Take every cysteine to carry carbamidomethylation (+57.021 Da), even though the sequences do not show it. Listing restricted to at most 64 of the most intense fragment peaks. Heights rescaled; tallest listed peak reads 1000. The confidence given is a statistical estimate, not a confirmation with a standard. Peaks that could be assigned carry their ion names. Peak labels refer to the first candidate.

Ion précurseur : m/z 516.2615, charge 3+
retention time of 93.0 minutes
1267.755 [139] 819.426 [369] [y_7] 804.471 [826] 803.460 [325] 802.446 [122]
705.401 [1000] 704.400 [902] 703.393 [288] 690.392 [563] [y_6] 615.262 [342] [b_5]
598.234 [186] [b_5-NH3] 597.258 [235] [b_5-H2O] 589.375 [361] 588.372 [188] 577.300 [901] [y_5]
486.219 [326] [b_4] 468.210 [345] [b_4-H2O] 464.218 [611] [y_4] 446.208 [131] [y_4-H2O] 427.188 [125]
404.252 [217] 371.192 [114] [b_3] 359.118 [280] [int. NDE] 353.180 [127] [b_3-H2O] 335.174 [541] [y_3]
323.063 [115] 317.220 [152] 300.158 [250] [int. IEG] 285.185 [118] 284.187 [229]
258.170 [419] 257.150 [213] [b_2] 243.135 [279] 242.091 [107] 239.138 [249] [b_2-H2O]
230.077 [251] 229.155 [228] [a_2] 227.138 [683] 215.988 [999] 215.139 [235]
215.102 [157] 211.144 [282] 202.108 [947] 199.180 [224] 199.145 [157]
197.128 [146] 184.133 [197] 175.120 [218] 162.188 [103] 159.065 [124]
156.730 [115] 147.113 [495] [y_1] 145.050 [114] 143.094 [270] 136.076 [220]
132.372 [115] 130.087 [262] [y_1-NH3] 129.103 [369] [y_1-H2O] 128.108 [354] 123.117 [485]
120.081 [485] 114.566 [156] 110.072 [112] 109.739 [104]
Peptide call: (ac)-TLNDELEIIEGMK (0.80); something unlisted (0.20)

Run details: In terms of species, the sample is from Mus musculus. Digestion: trypsin. The technique used to fragment the peptides was HCD.